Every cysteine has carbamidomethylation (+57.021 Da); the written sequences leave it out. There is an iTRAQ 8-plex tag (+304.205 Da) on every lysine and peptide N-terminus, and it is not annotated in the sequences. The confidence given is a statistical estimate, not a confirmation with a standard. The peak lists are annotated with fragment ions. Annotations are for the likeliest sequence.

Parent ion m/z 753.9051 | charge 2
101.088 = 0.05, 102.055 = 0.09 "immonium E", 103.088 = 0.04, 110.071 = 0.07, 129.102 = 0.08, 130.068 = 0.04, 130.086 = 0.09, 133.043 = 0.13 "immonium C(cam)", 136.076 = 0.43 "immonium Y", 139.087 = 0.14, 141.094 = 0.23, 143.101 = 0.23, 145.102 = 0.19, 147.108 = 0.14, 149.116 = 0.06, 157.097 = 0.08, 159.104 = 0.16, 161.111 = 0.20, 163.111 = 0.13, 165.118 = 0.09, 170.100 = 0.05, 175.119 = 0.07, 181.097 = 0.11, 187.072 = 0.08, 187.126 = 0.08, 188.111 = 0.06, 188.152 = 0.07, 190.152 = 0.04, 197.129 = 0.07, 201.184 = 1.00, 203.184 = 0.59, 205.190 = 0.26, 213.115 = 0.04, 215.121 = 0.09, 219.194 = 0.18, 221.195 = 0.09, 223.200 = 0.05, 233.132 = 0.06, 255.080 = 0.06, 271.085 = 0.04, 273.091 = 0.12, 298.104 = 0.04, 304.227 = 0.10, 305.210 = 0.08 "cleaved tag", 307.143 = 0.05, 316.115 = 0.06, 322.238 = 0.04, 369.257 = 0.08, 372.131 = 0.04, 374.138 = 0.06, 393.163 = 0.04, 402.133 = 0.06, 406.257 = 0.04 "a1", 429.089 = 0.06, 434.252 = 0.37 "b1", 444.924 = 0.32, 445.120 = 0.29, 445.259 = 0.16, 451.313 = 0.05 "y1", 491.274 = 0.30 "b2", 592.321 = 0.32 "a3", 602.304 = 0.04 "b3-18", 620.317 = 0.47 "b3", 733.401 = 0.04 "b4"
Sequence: EGEIYCK (0.99)
Calculated mass: 1505.8009 Da; Precursor error: -3.5 ppm; Bond coverage: 5 of 6; From protein: Cysteine and glycine-rich protein 2 (Csrp2, Q62908); Protein positions: 162-168; Order taken from the database: Y5-C6

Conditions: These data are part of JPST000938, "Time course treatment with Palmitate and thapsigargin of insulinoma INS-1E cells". Source species: Rattus rattus. The sample: material: INS-1E insulinoma cells; strain: INS-1E. The digesting enzyme was trypsin. Instrument used: LTQ Orbitrap Velos. Fragmentation used: HCD.